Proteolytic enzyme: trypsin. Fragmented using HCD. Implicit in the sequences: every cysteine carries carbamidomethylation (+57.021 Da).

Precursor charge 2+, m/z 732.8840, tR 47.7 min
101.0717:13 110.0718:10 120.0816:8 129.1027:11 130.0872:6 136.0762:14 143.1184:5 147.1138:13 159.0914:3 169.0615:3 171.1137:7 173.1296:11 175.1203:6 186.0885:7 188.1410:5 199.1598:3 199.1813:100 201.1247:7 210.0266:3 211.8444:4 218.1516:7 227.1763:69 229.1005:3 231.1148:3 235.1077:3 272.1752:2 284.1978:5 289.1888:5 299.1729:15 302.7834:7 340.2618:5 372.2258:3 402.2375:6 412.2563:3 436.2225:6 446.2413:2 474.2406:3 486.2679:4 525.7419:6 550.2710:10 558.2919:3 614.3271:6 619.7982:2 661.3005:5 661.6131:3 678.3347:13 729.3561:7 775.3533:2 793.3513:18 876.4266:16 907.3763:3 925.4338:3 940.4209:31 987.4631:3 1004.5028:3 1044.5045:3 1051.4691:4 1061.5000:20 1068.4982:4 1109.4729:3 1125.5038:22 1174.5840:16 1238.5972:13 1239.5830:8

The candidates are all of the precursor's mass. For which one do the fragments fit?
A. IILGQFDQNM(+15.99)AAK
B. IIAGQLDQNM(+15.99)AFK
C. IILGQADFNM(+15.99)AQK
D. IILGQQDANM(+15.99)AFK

The answer is A, IILGQFDQNM(+15.99)AAK.

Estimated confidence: very high, 99%
Ion assignments: 101.0717 (imm(Q)), 120.0816 (imm(F)), 129.1027 (y1-H2O), 130.0872 (y1-NH3), 143.1184 (int LG-CO), 147.1138 (y1), 171.1137 (int LG), 186.0885 (int GQ), 199.1813 (a2), 201.1247 (y2-NH3), 218.1516 (y2), 227.1763 (b2), 284.1978 (int ILG), 289.1888 (y3), 299.1729 (int LGQ), 340.2618 (b3), 372.2258 (y4-CH4SO), 412.2563 (int ILGQ), 436.2225 (y4), 446.2413 (int LGQF), 486.2679 (y5-CH4SO), 525.7419 (y9-H2O++), 550.2710 (y5), 614.3271 (y6-CH4SO), 619.7982 (y11++), 661.3005 (y6-NH3), 678.3347 (y6), 729.3561 (y7-CH4SO), 775.3533 (y7-H2O), 793.3513 (y7), 876.4266 (y8-CH4SO), 940.4209 (y8), 1051.4691 (y9-NH3), 1068.4982 (y9), 1125.5038 (y10), 1238.5972 (y11)